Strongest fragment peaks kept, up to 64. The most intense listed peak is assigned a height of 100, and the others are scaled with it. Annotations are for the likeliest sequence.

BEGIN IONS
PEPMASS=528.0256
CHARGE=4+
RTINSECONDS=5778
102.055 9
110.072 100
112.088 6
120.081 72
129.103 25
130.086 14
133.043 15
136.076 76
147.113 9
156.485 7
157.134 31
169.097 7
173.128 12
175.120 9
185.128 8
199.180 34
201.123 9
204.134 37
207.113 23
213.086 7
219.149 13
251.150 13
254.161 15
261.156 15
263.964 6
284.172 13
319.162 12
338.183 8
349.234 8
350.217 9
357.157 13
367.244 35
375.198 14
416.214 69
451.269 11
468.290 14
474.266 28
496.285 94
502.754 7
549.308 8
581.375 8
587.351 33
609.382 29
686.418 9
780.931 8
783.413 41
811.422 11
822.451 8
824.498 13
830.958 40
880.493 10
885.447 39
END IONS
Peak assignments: 147.113 y1 | 319.162 y2 | 416.214 y3 | 885.447 y7 | 254.161 b2 | 367.244 b3 | 496.285 b4 | 609.382 b5 | 811.422 b7 | 474.266 b12^3+ | 129.103 y1-H2O | 130.086 y1-NH3 | 502.754 y8-H2O^2+ | 349.234 b3-H2O | 350.217 b3-NH3 | 175.120 b3-H2O^2+ | 468.290 a4 | 581.375 a5 | 173.128 internal LS-CO | 201.123 internal LS | 251.150 internal IH | 357.157 internal PVC(+57.02) | 102.055 immonium E | 110.072 immonium H | 112.088 immonium R-NH3 | 133.043 immonium C(cam) | 136.076 immonium Y
First choice: RPIELSDYIHPVC(+57.02)LPD(+57.02)K, probability 75%

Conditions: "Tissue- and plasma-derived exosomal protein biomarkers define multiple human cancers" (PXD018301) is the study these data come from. Organisms in this study: Homo sapiens and Mus musculus. Recorded for this sample: material: exosomes from cell culture supernatant; extract: sequential ultracentrifugation, tryptic digest. The protein sample was treated with trypsin for digestion. Tandem mass spectra were obtained by HCD.